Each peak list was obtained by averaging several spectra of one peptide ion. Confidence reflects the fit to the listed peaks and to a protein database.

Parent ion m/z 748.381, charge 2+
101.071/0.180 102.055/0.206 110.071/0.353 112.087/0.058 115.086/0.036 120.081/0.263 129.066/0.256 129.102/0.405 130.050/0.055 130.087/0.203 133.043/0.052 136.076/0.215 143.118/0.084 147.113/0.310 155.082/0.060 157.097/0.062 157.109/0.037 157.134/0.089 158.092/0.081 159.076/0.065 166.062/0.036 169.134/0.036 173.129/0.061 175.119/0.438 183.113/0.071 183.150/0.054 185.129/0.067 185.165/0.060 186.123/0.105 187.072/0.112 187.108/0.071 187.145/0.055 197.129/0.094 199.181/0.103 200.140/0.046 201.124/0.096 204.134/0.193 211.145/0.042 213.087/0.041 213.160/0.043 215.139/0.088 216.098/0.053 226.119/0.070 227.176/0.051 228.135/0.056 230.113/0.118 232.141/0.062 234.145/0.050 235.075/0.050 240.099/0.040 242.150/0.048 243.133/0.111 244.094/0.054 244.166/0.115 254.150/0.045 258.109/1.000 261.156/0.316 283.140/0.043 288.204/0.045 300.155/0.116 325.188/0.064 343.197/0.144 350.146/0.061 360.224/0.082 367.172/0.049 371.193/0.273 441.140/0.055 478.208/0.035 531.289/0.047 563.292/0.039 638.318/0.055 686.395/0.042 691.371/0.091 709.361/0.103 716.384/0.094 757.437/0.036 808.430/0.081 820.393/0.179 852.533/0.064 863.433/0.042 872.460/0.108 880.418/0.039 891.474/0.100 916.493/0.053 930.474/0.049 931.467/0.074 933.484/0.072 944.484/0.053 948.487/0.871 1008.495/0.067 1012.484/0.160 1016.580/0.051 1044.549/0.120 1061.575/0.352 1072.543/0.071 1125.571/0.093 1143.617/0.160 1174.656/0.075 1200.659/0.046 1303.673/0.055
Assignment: AGELIGM(ox)VAQQVGGK with a sodium ion in place of a proton (+21.982 Da) (unlocalised)
Chance of being right: 0.99
Protein: Alanine--tRNA ligase (alaS, P00957)
Location: 828-842
Taxon: Escherichia coli
Peak annotations:
101.071,a2
102.055,Imm-E
129.066,b2
226.119,y2
230.113,a3
240.099,b3-H2O
258.109,b3
283.140,y3
300.155,int. GEL
343.197,a4
371.193,b4
531.289,y11-CH4SO++
563.292,y11++
638.318,y6
709.361,y7
716.384,precursor-CH4SO++
808.430,y8
891.474,y9-CH4SO
948.487,y10-CH4SO
1012.484,y10
1061.575,y11-CH4SO
1125.571,y11
1174.656,y12-CH4SO

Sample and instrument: Species sampled: Escherichia coli. Ion dissociation was performed by HCD.